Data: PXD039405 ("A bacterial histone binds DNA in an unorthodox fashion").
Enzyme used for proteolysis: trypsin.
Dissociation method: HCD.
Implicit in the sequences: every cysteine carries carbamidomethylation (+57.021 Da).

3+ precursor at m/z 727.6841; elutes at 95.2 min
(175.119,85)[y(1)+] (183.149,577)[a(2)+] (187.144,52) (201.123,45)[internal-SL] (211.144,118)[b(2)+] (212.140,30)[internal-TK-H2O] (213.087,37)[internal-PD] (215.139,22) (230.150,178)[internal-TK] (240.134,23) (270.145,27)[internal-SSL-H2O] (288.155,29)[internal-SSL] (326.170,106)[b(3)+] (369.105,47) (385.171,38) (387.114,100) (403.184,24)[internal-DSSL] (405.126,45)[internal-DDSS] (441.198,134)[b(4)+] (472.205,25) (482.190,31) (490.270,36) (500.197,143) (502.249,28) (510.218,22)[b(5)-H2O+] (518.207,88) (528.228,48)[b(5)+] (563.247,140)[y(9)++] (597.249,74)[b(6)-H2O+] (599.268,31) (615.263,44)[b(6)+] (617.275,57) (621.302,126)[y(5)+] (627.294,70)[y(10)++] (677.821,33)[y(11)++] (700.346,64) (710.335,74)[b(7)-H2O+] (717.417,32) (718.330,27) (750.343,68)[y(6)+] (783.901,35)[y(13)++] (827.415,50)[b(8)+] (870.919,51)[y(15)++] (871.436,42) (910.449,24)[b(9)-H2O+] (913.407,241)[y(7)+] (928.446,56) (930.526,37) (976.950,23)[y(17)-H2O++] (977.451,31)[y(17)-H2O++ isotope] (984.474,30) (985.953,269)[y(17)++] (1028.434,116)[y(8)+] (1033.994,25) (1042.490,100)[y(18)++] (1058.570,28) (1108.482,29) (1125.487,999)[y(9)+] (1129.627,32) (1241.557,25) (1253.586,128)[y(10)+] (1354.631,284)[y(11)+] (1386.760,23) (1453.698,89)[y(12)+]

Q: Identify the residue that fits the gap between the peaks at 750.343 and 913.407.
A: The spacing comes out at 163.064. That corresponds to tyrosine (Y), residue mass 163.063.

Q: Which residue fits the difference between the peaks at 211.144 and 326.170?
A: The match is aspartate (D): gap 115.026, residue mass 115.027.

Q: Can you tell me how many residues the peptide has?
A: 19 residues long.

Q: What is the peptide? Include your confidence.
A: PIDDSSLVTKPDYEMSVER
Confidence in the match: 0.99